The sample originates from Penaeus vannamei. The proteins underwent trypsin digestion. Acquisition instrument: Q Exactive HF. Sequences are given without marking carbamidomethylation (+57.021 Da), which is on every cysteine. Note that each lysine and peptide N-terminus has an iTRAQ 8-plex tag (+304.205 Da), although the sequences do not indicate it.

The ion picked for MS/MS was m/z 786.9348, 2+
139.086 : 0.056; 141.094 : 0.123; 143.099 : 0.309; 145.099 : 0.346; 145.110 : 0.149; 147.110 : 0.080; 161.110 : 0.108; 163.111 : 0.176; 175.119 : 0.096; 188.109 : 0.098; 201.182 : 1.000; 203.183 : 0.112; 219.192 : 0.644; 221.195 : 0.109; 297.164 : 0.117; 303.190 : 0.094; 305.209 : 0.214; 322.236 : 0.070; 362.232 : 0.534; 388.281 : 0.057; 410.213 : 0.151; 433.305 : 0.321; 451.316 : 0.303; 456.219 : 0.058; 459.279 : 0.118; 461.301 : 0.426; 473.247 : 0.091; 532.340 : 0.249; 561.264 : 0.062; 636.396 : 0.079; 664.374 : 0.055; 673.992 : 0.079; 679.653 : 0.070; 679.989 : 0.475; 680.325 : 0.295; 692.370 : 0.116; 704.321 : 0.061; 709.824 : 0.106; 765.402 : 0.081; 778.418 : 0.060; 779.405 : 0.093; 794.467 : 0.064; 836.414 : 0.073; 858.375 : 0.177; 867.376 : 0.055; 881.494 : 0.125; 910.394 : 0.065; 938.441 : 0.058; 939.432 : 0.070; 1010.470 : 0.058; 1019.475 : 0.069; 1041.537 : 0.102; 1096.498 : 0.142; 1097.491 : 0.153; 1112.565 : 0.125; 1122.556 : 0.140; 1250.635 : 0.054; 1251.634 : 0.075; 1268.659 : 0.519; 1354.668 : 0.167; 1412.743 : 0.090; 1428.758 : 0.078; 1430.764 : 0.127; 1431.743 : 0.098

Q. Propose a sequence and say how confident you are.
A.
- GVACSGTGQK [99%]

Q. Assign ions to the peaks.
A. 362.23 b1 | 461.30 b2 | 433.31 a2 | 451.32 y1 | 532.34 b3 | 1122.56 b9 | 881.49 y6 | 1112.57 y8 | 692.37 b4 | 1041.54 y7 | 779.41 b5 | 636.40 y3 | 836.41 b6 | 794.47 y5 | 778.42 precursor-NH3^2 | 664.37 a4

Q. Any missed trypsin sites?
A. None were missed.

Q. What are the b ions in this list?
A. b1, b2, b3, b4, b5, b6 and b9.